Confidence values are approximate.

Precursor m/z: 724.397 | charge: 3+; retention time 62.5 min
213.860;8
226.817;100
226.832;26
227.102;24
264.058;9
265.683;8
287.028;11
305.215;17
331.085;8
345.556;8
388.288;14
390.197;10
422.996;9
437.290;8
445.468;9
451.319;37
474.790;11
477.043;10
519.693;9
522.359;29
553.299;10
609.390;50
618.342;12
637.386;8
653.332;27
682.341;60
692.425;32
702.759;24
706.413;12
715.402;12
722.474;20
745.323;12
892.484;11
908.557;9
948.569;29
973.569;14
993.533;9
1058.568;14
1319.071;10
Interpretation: (+304.21)-M(+15.99)TEPLTETPELSAK(+304.21)
Probability correct: 99%
Also possible: none in contention
Modified residues: a TMTpro tag on the N-terminus, oxidation on M1 and a TMTpro tag on K14
Theoretical neutral mass: 2170.1688 Da
Intensity explained: 42%
Cleavages seen: 9 of 13
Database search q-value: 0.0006
Order not fixed by the main ion series: M1-T2, P4-L5, E7-T8, P9-E10
Identified fragments: 305.22 [tag ion], 451.32 [y1], 474.79 [y6++], 522.36 [y2], 553.30 [b2], 609.39 [y3], 618.34 [b3-CH4SO], 682.34 [b3], 722.47 [y4], 892.48 [b5], 948.57 [y6], 993.53 [b6], 1058.57 [b7-CH4SO]

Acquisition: Peptides were generated by digestion with trypsin. The measurements were made on Orbitrap Fusion Lumos.